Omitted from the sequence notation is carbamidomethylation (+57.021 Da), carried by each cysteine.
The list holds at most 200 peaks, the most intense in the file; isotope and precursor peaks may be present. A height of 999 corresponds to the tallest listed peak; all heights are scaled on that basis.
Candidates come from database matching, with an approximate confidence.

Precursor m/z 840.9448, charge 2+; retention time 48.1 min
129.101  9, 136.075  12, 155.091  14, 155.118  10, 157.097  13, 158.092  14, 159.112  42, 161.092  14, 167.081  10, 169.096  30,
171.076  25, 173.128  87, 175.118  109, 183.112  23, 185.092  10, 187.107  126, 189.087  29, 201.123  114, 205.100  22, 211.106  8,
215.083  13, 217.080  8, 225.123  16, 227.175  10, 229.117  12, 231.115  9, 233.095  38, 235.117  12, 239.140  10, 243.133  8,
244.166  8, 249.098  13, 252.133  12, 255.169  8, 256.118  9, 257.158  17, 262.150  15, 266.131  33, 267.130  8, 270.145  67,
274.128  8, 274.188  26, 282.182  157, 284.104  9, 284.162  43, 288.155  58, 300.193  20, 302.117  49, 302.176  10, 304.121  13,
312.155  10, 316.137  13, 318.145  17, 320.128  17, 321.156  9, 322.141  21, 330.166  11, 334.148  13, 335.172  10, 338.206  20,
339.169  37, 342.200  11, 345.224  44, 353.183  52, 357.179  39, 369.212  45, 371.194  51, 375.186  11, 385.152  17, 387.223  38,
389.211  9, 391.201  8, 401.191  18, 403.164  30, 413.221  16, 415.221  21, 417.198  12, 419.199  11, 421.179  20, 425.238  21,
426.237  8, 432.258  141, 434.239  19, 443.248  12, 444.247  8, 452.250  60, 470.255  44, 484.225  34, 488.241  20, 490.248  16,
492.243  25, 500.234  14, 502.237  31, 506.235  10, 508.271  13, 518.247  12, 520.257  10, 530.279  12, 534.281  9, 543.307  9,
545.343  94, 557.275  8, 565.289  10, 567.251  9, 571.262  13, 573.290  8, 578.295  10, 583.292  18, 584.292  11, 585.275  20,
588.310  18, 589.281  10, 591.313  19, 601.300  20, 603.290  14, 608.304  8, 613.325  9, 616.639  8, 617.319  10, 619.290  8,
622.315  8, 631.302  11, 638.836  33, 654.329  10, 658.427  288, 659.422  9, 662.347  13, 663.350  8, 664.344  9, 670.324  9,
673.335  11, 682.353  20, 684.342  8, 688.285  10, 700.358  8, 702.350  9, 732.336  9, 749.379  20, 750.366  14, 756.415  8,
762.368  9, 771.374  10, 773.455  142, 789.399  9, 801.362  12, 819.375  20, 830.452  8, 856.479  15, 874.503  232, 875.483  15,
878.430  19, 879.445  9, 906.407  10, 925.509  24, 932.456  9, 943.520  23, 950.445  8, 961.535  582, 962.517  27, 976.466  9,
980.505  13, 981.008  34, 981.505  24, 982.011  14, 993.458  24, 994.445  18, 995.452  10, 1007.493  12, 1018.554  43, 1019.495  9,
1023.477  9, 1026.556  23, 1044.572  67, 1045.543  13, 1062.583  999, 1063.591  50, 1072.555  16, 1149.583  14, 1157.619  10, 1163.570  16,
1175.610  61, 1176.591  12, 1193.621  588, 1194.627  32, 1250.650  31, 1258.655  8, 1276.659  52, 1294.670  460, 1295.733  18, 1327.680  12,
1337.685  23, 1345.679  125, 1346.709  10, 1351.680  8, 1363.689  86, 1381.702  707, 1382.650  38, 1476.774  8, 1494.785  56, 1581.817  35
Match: VSISTMTSTDLLSAVR - almost certain, 99%
Modifications: none
Molecular formula: C70H125N19O26S
Calculated monoisotopic mass: 1679.8764 Da
Matched intensity: 73%
Source protein: UDP-glucuronosyltransferase 2A3 (Ugt2a3, Q8BWQ1)
Location: 415-430
Protein's organism: Mus musculus
Neutral mass: 1679.875 Da
Residues whose order the peaks leave open: none
Ion assignments:
158.092	y1-NH3
159.112	a2
161.092	internal ST-CO
169.096	b2-H2O
171.076	internal ST-H2O
173.128	internal SI-CO
175.118	y1
183.112	internal SI-H2O
187.107	b2
189.087	internal ST
201.123	internal SI
205.100	internal TM-CO
215.083	internal TM-H2O
227.175	internal LL
229.117	internal DL
233.095	internal TM
257.158	y2-NH3
270.145	internal SIS-H2O
274.188	y2
282.182	b3-H2O
288.155	internal SIS
300.193	b3
302.117	internal STM-H2O
312.155	internal TDL-H2O
320.128	internal STM
330.166	internal TDL
342.200	internal DLL
345.224	y3
369.212	b4-H2O
387.223	b4
417.198	internal STDL
421.179	internal STMT
432.258	y4
443.248	internal TDLL
545.343	y5
588.310	y11-H2O(2+)
601.300	b6-H2O
638.836	y12-H2O(2+)
658.427	y6
682.353	y13-H2O(2+)
702.350	b7-H2O
773.455	y7
874.503	y8
943.520	y9-H2O
961.535	y9
1023.477	b10
1044.572	y10-H2O
1062.583	y10
1063.591	y10 iso1
1175.610	y11-H2O
1176.591	y11-NH3
1193.621	y11
1194.627	y11 iso1
1276.659	y12-H2O
1294.670	y12
1363.689	y13-H2O
1381.702	y13
1476.774	y14-H2O
1494.785	y14
1581.817	y15

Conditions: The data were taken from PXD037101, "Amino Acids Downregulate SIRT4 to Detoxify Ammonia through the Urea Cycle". This sample is of Mus musculus origin. The sample: material: liver; extract: carbamyl-lysine peptide immunoenrichment. Protein cleavage by trypsin. Fragmentation: HCD; instrument: Orbitrap Fusion Lumos.